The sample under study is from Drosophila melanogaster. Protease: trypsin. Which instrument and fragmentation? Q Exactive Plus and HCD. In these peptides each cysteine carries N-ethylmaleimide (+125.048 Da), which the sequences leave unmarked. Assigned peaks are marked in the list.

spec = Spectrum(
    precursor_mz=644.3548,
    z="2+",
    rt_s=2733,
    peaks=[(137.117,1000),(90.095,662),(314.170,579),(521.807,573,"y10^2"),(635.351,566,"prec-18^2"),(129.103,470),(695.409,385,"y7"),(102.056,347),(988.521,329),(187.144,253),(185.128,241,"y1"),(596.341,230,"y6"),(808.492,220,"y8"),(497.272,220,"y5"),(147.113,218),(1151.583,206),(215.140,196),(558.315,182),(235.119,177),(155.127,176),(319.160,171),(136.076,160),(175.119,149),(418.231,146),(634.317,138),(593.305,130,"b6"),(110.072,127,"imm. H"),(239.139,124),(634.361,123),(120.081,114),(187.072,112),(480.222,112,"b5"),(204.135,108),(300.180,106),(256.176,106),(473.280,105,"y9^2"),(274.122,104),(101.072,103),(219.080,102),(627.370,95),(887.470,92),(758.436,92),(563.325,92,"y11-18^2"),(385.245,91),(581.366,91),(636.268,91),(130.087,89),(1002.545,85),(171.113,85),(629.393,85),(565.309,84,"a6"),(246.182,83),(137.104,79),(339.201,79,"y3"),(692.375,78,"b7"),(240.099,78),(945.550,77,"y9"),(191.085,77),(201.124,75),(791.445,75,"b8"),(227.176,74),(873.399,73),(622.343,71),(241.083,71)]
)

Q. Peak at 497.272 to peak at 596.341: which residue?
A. The distance between the peaks is 99.069, which fits the residue mass of valine (V), 99.068.

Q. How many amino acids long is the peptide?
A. The peptide is 13 residues long.

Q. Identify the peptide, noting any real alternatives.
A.
  SGTPHIVVGTPGR[+10.0083] [very strong]

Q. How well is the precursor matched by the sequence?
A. The expected m/z is 644.3558, making the error -1.6 ppm.

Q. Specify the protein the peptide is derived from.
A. ATP-dependent RNA helicase WM6 (Hel25E, Q27268), residues 160 to 172 (shared; other genes: 1).